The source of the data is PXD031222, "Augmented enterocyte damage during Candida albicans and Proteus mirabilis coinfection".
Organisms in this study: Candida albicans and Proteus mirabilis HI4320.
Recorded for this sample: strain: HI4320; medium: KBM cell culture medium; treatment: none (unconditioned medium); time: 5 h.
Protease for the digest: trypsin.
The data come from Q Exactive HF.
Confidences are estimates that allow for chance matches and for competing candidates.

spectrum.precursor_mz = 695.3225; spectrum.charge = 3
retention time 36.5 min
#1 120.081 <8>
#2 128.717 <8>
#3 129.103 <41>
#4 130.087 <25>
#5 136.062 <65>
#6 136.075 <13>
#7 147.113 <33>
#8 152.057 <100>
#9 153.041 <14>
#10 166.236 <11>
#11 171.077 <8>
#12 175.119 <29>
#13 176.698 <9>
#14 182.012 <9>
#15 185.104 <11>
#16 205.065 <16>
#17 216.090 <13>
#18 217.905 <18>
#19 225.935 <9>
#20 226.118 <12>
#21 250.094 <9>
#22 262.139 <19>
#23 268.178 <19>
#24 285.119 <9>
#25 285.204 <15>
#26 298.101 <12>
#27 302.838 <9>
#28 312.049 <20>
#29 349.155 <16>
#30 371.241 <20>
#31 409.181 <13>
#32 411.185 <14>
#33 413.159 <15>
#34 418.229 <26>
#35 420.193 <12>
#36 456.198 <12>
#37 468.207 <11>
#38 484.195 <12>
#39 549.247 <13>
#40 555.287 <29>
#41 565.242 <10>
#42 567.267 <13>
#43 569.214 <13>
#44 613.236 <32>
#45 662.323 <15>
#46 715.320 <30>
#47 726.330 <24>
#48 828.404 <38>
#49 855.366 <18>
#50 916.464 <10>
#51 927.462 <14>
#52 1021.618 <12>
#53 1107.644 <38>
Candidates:
- M(ox)GAHAEIESNTVLC(cam)HGVDK - 0.99
Theoretical neutral mass: 2082.9463 Da; Precursor mass error: -0.3 ppm; Matched intensity: 41%; Cleavages seen: 13 of 18; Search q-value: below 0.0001; Protein match: UDP-N-acetylglucosamine 1-carboxyvinyltransferase (murA, B4EXL1); Residues: 341-359; Species: Proteus mirabilis; Measured neutral mass: 2082.946 Da; Residues the ladder does not order: M1-G2, A3-H4, S9-T11, G16-V17
Assigned peaks: y1-H2O 129.103, y1-NH3 130.087, y1 147.113, b2 205.065, y2 262.139, y6-H2O 2+ 349.155, int AHAE 409.181, b4 413.159, y4 418.229, b5 484.195, y5 555.287, b6 613.236, b7-CH4SO 662.323, y6 715.320, b7 726.330, y7 828.404, b8 855.366, y8 927.462